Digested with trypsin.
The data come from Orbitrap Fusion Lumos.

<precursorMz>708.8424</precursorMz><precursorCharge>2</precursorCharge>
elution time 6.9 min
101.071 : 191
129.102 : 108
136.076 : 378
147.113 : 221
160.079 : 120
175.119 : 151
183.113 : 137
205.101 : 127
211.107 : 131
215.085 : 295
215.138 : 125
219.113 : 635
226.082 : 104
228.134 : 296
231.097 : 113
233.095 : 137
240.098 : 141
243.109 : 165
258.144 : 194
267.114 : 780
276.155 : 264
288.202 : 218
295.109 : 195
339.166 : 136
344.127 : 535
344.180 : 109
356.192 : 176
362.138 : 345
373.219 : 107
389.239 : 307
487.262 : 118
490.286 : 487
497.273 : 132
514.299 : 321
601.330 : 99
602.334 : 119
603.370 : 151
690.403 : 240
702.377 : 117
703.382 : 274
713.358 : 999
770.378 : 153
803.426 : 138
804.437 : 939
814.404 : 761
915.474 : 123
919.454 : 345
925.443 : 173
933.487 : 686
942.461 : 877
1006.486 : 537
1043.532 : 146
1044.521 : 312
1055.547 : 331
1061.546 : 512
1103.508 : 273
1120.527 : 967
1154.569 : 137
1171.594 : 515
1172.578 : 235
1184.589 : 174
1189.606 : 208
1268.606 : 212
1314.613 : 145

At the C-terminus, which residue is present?
Arginine [R].

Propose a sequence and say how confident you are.
1. MTEIQTPENTPR [0.99]

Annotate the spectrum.
713.36 y6 | 942.46 y8 | 814.40 y7 | 344.13 b3-18 | 362.14 b3 | 1055.55 y9 | 215.09 b2-18 | 1268.61 y11-17 | 101.07 immonium Q | 356.19 y3-17 | 1184.59 y10 | 925.44 y8-17 | 175.12 y1 | 233.10 b2 | 205.10 a2 | 487.26 y4 | 344.18 internal TEI | 373.22 y3
Further peaks fit a co-eluting peptide: YMNSDTTSPELR (2+), giving 288.20 y2 | 295.11 b2 | 514.30 y4 | 601.33 y5 | 702.38 y6 | 803.43 y7